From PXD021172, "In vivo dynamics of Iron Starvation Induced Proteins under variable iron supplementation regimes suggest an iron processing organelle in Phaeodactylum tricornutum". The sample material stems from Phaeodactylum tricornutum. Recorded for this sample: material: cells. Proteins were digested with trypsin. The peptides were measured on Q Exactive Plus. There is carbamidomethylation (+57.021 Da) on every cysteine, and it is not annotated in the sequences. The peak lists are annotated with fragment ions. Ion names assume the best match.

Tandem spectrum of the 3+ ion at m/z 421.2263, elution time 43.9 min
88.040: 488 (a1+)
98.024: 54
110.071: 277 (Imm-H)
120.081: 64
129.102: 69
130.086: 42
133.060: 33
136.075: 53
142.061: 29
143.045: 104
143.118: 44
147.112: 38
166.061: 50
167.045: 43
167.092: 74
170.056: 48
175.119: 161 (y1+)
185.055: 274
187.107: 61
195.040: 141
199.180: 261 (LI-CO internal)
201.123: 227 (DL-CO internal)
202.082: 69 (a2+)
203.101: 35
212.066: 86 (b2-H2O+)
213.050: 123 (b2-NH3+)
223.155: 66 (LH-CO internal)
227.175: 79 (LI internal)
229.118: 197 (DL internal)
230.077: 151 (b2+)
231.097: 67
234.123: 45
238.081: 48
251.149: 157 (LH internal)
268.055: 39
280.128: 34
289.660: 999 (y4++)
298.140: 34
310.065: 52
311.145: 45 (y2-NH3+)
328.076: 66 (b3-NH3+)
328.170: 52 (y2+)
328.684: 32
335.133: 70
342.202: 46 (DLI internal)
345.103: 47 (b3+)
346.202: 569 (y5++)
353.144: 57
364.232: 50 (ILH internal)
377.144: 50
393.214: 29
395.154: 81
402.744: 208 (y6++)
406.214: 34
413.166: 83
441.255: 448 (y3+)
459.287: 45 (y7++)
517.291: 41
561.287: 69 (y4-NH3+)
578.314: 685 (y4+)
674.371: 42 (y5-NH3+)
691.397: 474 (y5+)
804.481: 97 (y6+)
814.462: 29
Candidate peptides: {"DNDLILHLH(+15.99)R": "good, 90%"}
Mods: oxidation on H9; Molecular formula: C54H88N18O17; Calculated mass: 1260.6575 Da; Explained intensity: 75%; Bonds covered: 8 of 9; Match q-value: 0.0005; Source protein: Ribulose bisphosphate carboxylase large chain (rbcL, Q9TK52); Residues: 289-298; Species: Phaeodactylum tricornutum; Neutral mass: 1260.657 Da; Residues whose order the peaks leave open: D1-N2